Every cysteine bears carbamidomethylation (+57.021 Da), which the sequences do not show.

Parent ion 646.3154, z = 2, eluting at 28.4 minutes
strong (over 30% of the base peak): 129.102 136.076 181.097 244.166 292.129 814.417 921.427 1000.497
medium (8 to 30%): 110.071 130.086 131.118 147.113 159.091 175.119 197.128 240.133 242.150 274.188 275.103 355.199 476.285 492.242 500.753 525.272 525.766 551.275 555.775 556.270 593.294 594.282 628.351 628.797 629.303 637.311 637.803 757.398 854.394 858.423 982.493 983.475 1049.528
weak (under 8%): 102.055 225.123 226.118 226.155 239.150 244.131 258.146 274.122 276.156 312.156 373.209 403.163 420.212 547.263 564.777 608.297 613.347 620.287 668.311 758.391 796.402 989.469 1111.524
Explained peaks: imm H (110.071); y1-H2O (129.102); y1-NH3 (130.086); imm Y (136.076); y1 (147.113); imm W (159.091); b2-H2O (274.122); b2-NH3 (275.103); b2 (292.129); y4 (476.285); y9-NH3 2+ (492.242); y9 2+ (500.753); y10-H2O 2+ (555.775); y10-NH3 2+ (556.270); y10 2+ (564.777); y5 (613.347); p-H2O 2+ (637.311); p-NH3 2+ (637.803); y7 (757.398); y8-H2O (796.402); y8 (814.417); y9-H2O (982.493); y9-NH3 (983.475); y9 (1000.497); y10-NH3 (1111.524)
Matches: {"YQWGGSHSNKK": 0.99}
PTMs: none
Molecular formula: C57H82N18O17
Theoretical neutral mass: 1290.6105 Da
Error: +4.4 ppm
Intensity explained: 53%
Backbone bonds with an ion: 7 of 10
Protein: Aftiphilin (AFTPH, Q6ULP2)
Location: 716-726
Species: Homo sapiens
Neutral mass: 1290.616 Da

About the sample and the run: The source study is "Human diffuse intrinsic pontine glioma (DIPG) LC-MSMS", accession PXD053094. The sample material stems from Homo sapiens. Sample conditions: material: anti-Flag immunoprecipitate from whole-cell lysate; extract: Flag affinity pull-down, SDS-PAGE gel bands. The proteins were cleaved with trypsin. Note that the data were acquired on Q Exactive HF with HCD fragmentation.